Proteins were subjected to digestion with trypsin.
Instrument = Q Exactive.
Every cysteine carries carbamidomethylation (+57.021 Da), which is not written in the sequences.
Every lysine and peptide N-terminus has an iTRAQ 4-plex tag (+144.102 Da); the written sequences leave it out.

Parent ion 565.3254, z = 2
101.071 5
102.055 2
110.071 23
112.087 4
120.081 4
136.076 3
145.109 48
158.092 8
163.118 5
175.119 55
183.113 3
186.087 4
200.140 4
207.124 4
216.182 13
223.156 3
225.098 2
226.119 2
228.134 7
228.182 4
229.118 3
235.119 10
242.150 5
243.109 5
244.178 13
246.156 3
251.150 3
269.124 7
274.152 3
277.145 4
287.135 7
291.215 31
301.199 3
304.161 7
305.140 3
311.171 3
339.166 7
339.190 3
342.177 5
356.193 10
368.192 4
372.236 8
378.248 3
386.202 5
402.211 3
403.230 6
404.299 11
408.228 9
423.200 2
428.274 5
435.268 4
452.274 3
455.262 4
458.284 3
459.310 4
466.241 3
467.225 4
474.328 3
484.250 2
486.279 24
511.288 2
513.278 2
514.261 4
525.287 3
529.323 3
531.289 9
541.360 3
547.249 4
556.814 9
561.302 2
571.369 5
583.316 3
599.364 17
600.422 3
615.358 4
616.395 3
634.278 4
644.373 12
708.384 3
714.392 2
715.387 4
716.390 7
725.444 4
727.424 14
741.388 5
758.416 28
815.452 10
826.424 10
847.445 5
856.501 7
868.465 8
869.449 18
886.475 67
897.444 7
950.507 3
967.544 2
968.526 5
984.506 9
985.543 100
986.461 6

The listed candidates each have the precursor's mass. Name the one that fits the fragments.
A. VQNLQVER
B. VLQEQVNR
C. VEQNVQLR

Pick A, VQNLQVER.

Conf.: 0.99
Ions assigned: imm Q = 101.07, imm E = 102.06, imm R-NH3 = 112.09, whole tag = 145.11, y(1)-NH3+ = 158.09, y(1)+ = 175.12, a(1)+ = 216.18, b(1)+ = 244.18, y(2)-NH3+ = 287.14, y(2)+ = 304.16, int. QNL = 356.19, b(2)+ = 372.24, y(3)-NH3+ = 386.20, y(3)+ = 403.23, int. NLQV = 455.26, a(3)+ = 458.28, int. QNLQ = 484.25, b(3)+ = 486.28, y(4)-H2O+ = 513.28, y(4)-NH3+ = 514.26, y(4)+ = 531.29, precursor-NH3++ = 556.81, a(4)+ = 571.37, b(4)+ = 599.36, y(5)+ = 644.37, b(5)+ = 727.42, y(6)-NH3+ = 741.39, y(6)+ = 758.42, y(7)-H2O+ = 868.47, y(7)-NH3+ = 869.45, y(7)+ = 886.48